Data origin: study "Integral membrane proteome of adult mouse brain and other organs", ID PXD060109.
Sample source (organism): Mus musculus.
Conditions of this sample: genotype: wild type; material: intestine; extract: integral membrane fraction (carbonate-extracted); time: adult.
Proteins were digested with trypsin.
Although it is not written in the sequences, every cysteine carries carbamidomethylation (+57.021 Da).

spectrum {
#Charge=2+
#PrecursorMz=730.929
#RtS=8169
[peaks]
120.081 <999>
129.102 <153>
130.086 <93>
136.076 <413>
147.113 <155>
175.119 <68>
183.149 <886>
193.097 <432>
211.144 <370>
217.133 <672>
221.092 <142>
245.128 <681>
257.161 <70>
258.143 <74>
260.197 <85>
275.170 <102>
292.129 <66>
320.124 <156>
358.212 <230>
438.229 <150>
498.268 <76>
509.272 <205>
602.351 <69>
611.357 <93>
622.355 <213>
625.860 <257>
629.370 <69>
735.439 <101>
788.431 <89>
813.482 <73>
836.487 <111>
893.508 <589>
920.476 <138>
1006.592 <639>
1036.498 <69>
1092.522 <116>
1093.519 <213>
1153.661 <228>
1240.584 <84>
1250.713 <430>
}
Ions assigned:
y_1 147.113
y_2 275.170
y_4 509.272
y_5 622.355
y_6 735.439
y_7 836.487
y_8 893.508
y_9 1006.592
y_10 1153.661
y_11 1250.713
y_11^2+ 625.860
b_2 211.144
y_1-18 129.102
y_1-17 130.086
y_2-18 257.161
y_2-17 258.143
a_2 183.149
internal PF-28 217.133
internal PF 245.128
internal YQ 292.129
internal LPF 358.212
immonium F 120.081
immonium Y 136.076
ID: PLPFLGTILAYQK
P(correct): 0.99
Alternatives: n/a
Elemental formula: C72H113N15O17
Explained intensity: 78%
Bond coverage: 10 of 12
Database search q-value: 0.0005
Organism: Mus musculus
Measured neutral mass: 1459.843 Da
Residues whose order the peaks leave open: P1-L2, A10-Y11